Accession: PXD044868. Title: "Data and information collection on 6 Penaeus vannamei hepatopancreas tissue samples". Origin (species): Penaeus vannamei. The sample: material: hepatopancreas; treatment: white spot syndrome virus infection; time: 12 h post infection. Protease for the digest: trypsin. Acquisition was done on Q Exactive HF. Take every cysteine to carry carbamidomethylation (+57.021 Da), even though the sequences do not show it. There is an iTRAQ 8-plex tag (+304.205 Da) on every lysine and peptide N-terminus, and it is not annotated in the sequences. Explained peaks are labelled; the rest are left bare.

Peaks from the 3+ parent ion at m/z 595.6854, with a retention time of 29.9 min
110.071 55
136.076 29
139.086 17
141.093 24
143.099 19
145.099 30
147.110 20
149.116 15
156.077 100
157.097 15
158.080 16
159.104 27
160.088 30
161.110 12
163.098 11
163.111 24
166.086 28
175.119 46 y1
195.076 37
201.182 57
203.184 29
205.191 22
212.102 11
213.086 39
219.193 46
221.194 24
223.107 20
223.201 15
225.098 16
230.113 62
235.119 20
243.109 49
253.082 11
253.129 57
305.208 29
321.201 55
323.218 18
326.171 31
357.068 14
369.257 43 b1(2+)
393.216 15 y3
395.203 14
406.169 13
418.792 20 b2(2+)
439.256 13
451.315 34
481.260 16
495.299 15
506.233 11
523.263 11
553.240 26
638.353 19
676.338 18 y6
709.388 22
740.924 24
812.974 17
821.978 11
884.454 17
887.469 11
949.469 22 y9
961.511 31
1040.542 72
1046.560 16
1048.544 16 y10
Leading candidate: KVSSVGPEFAR 90%
Elemental formula: C66[13C]14H133N21[15N]2O22 | Calculated mass: 1784.0406 Da | Explained intensity: 11% | Bonds covered: 5 of 10 | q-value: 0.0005 | Source protein: Phosphatidylinositol-4,5-bisphosphate 4-phosphatase (C7M84_025163, A0A3R7PSX1) | Taxon: Penaeus vannamei | Order not fixed by the main ion series: S3-V5, G6-E8, F9-A10